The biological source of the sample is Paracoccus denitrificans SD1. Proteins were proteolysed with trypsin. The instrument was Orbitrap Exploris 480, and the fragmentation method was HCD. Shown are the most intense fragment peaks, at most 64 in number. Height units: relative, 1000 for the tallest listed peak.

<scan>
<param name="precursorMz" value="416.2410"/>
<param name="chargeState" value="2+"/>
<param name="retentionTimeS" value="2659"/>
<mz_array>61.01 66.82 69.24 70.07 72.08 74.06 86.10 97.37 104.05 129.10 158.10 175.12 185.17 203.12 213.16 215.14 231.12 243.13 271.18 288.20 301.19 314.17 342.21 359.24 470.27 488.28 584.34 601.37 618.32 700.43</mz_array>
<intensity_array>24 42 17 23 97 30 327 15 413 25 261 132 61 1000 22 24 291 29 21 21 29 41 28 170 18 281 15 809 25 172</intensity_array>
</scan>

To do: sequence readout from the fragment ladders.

With m/z 416.2410 and charge 2+, the precursor has a neutral mass of 830.467 Da.

The y ladder begins at 19.018 (water plus a proton) and is read from the C-terminus:
y1 175.12: +156.10 = R
y2 288.20: +113.08 = L/I
y3 359.24: +71.04 = A
y4 488.28: +129.04 = E
y5 601.37: +113.09 = L/I
y6 700.43: +99.06 = V
MH+ exceeds the last y ion by 131.04, corresponding to M

Result: MVIEALR, 830.468 Da (calculated). The steps do not tell L from I, so the letters chosen there are not shown by the ladders.

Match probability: 99%
Interpreted peaks: 72.08 is imm V; 86.10 is imm L/I; 104.05 is imm M; 175.12 is y1; 185.17 is int(VI-CO); 203.12 is a2; 213.16 is int(VI); 215.14 is int(IE-CO); 231.12 is b2; 243.13 is int(IE); 271.18 is y2-NH3; 288.20 is y2; 301.19 is y5++; 314.17 is int(IEA); 342.21 is y3-NH3; 359.24 is y3; 470.27 is y4-H2O; 488.28 is y4; 584.34 is y5-NH3; 601.37 is y5; 700.43 is y6